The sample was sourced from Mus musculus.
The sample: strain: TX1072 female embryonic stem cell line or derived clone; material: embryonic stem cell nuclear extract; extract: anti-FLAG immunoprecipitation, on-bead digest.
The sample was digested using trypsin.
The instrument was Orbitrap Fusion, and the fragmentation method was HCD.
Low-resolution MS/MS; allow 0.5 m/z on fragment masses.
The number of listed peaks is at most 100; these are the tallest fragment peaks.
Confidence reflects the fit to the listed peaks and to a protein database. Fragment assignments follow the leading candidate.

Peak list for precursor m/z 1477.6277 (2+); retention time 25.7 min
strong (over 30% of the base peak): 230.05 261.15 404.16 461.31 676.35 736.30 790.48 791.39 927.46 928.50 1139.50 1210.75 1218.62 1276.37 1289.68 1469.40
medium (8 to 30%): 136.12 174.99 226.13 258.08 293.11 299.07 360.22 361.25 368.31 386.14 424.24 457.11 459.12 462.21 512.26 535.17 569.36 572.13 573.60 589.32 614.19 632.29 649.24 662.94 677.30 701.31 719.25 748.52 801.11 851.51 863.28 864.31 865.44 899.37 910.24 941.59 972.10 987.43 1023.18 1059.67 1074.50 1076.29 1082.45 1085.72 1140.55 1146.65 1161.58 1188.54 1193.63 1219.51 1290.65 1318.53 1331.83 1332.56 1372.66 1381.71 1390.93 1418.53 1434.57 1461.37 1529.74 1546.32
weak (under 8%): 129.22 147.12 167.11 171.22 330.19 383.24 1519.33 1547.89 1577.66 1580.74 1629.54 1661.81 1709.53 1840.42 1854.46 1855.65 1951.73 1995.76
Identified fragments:
y1-H2O 129.22
Y immonium 136.12
b2 174.99
b3-H2O 258.08
y2 261.15
y3 360.22
b4-H2O 386.14
b4 404.16
y4 461.31
b5 535.17
y5 589.32
b6-NH3 632.29
b6 649.24
y6 676.35
y6 13C 677.30
b7-NH3 719.25
b7 736.30
y7 790.48
y7 13C 791.39
b8 899.37
y8 927.46
y8 13C 928.50
y9 1074.50
y10 1161.58
b11 1188.54
y22(2+) 1210.75
y11 1218.62
y11 13C 1219.51
y23(2+) 1276.37
y12 1289.68
y12 13C 1290.65
y25-H2O(2+) 1381.71
y13 1418.53
y26(2+) 1434.57
y14-NH3 1529.74
y18-NH3 1951.73
Interpretation: SSTQMNSYSDSGYQEAGSFHNSQTVNK [0.99]
Molecular formula: C121H180N36O49S | Error: -0.4 ppm | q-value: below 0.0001 | Observed mass: 2953.241 Da